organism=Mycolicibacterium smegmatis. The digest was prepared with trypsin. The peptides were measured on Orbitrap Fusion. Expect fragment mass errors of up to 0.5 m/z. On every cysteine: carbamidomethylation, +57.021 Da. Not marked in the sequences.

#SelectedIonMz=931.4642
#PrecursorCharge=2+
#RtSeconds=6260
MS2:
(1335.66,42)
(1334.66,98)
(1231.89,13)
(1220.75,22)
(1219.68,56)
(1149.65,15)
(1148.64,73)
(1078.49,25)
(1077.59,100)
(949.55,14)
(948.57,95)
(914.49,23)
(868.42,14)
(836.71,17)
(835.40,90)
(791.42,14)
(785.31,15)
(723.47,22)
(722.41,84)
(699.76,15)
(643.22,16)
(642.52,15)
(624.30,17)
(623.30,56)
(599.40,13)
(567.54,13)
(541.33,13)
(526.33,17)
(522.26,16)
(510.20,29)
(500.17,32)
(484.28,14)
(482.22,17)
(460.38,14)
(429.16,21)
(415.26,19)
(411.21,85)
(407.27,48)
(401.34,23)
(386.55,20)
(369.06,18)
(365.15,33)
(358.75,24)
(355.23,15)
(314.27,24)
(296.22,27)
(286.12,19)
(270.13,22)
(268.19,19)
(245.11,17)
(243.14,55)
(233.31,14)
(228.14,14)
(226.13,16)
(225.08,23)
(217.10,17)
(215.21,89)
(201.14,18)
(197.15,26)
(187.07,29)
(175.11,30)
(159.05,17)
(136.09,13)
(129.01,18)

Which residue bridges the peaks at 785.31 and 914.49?
Gap of 129.18 observed, consistent with residue mass 129.04 for glutamate (E).

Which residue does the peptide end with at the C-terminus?
Arginine [R].

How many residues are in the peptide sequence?
17 residues long.

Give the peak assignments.
175.11 is y1 +R | 407.27 is y3 +TM | 522.26 is y4 +D | 623.30 is y5 +T | 722.41 is y6 +V | 835.40 is y7 +I | 948.57 is y8 +L | 1077.59 is y9 +E | 1148.64 is y10 +A | 1219.68 is y11 +A | 1334.66 is y12 +D | 243.14 is b2 +EL | 314.27 is b3 +A | 429.16 is b4 +D | 643.22 is b6 +VD | 785.31 is b8 +AA | 914.49 is b9 +E | 225.08 is b2-H2O | 296.22 is b3-H2O | 411.21 is b4-H2O | 510.20 is b5-H2O | 215.21 is a2 | 286.12 is a3 | 624.30 is y5 iso1 | 723.47 is y6 iso1 | 949.55 is y8 iso1 | 1078.49 is y9 iso1 | 1149.65 is y10 iso1 | 1220.75 is y11 iso1 | 1335.66 is y12 iso1

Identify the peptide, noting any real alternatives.
ELADVDAAELIVTDTMR
Assignment confidence: 99%
Lower-ranked matches: none

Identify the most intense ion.
The peak at m/z 1077.59 is assigned to y9, which represents the last 9 residues (ELIVTDTMR), charge 1+.

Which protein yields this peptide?
Cytokinin riboside 5'-monophosphate phosphoribohydrolase (MSMEG_5087, A0R2E9), residues 87 to 103.

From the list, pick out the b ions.
b2, b3, b4, b6, b8 and b9.